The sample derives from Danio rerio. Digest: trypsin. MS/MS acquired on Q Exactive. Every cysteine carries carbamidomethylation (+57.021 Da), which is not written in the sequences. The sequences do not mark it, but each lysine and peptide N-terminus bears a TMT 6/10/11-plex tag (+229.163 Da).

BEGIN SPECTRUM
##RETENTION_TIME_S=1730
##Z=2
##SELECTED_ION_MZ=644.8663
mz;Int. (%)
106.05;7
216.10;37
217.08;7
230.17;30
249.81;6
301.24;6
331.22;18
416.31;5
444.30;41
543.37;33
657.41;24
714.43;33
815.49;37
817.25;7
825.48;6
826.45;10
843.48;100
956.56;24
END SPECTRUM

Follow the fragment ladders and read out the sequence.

Precursor record: m/z 644.8663 | charge 2+ | neutral mass 1287.718 Da.

With a proton (1.007) as the starting point, the b ladder from the N-terminus reads:
b1 331.22: +330.21 = T with the terminal +229.16
b2 444.30: +113.08 = L/I
b3 543.37: +99.07 = V
b4 657.41: +114.04 = N
b5 714.43: +57.02 = G
b6 843.48: +129.05 = E
b7 956.56: +113.08 = L/I
What remains between the final b ion and the whole peptide (MH+, less water)? 314.15 = possibly Q + W (order not shown)

The steps fix TLVNGEL(314.15 Da), where a mass stands for residues that they leave open. Each L may be isoleucine.

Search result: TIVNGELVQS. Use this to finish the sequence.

VQS weighs 314.159, for the gap of 314.15.
Its calculated mass is 1287.724 Da, and the precursor gives 1287.718.

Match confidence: 0.99
Peaks accounted for: {"y1": 106.05, "y2-H2O": 216.10, "y2-NH3": 217.08, "whole tag": 230.17, "b1": 331.22, "a2": 416.31, "b2": 444.30, "b3": 543.37, "b4": 657.41, "b5": 714.43, "a6": 815.49, "b6-NH3": 826.45, "b6": 843.48, "b7": 956.56}